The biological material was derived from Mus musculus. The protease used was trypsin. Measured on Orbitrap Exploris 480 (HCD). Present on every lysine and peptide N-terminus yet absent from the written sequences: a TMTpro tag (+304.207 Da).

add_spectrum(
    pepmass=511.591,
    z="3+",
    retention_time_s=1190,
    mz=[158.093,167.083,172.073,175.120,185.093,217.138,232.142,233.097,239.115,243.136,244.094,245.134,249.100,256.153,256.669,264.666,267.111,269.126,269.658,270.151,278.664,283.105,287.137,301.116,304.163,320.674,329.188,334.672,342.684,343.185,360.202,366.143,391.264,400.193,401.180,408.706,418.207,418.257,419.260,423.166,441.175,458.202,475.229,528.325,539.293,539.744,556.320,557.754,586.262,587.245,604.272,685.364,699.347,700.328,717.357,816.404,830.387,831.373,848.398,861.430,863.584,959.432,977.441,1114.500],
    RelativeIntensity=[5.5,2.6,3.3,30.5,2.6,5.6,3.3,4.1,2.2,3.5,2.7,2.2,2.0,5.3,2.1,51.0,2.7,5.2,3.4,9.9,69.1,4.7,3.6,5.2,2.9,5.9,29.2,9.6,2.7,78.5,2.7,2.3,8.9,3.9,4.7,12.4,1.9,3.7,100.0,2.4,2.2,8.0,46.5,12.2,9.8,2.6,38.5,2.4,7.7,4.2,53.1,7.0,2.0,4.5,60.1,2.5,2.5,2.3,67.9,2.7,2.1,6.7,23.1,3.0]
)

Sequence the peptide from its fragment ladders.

Precursor m/z 511.591 at 3+ works out to 1531.751 Da neutral mass.

y series (read from the C-terminus; start 19.018, water plus a proton):
y1 175.120: +156.102 = R
y2 304.163: +129.043 = E
y3 418.207: +114.044 = N
y4 475.229: +57.022 = G
y5 604.272: +129.043 = E
y6 717.357: +113.085 = L/I
y7 848.398: +131.041 = M
y8 977.441: +129.043 = E
y9 1114.500: +137.059 = H
MH+ minus the last y ion: 418.26 = N with the terminal +304.21

The b-ion series, read from the N-terminus, with a start of 1.007 (one proton):
b1 419.260: +418.253 = N with the terminal +304.21
b2 556.320: +137.060 = H
b3 685.364: +129.044 = E
b4 816.404: +131.040 = M

We match the spectrum to NHEMLEGNER, calculated mass 1531.737 Da. The mass differences alone cannot distinguish L from I.

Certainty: 0.99
Assignments:
  158.093 y1-NH3
  172.073 int(GN)
  175.120 y1
  217.138 int(ML-CO)
  239.115 int(HE-CO)
  243.136 int(LE)
  244.094 int(NE)
  245.134 int(ML)
  249.100 int(HE-H2O)
  267.111 int(HE)
  269.658 b2-H2O++
  270.151 b2-NH3++
  278.664 b2++
  283.105 int(EGN-H2O)
  287.137 y2-NH3
  301.116 int(EGN)
  304.163 y2
  334.672 b3-NH3++
  343.185 b3++
  391.264 a1
  400.193 y3-H2O
  401.180 y3-NH3
  408.706 b4++
  418.207 y3
  419.260 b1
  458.202 y4-NH3
  475.229 y4
  528.325 a2
  539.293 b2-NH3
  556.320 b2
  557.754 y9++
  586.262 y5-H2O
  587.245 y5-NH3
  604.272 y5
  685.364 b3
  699.347 y6-H2O
  700.328 y6-NH3
  717.357 y6
  816.404 b4
  830.387 y7-H2O
  831.373 y7-NH3
  848.398 y7
  959.432 y8-H2O
  977.441 y8
  1114.500 y9